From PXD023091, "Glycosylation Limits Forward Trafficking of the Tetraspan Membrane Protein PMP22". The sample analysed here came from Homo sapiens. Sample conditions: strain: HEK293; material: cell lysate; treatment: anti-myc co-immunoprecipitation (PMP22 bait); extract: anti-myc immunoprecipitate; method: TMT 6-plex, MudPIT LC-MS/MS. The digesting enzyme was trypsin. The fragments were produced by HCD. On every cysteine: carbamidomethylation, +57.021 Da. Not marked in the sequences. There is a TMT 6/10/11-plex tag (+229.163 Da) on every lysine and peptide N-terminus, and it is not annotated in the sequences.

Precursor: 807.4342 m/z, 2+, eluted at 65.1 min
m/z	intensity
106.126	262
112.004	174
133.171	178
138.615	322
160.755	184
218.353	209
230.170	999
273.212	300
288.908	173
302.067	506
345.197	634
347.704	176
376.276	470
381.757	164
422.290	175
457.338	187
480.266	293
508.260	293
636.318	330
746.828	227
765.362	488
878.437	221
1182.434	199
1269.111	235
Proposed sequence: DYQELM[+15.9949]NVK (99%)
Modifications: oxidation on M6
Chemical formula: C65[13C]8H118N14[15N]2O22S
Monoisotopic mass: 1612.8536 Da
Intensity explained: 50%
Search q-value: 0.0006
Observed mass: 1612.854 Da
Annotated peaks:
- y1, 376.276
- b1, 345.197
- b2, 508.260
- b3, 636.318
- b4, 765.362
- b5, 878.437
- a2, 480.266
- tag ion, 230.170